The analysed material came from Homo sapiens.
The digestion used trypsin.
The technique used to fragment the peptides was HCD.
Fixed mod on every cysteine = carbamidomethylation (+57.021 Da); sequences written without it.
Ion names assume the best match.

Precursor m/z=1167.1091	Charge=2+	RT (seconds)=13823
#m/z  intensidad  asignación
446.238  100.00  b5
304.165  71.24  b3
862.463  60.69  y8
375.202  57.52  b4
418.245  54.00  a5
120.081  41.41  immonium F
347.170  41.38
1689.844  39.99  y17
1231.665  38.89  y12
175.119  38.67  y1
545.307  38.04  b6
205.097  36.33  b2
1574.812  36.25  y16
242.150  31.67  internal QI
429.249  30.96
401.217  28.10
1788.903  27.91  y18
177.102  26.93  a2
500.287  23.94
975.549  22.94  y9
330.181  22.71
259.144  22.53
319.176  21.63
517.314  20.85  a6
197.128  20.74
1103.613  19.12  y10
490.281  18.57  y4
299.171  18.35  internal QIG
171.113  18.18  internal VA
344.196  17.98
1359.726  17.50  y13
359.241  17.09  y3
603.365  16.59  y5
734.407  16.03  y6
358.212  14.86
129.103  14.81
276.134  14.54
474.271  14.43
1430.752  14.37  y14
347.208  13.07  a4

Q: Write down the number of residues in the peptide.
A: The peptide has 24 residues.

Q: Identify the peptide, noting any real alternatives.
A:
- GFVAAVVN(deam)GSAQGAQIGAMLMAIR | 0.99

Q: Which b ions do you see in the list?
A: b2, b3, b4, b5 and b6.

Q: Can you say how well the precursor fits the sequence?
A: From the calculated m/z, 1167.1089, an error of +0.2 ppm follows.

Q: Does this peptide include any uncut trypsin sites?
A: Count: 0.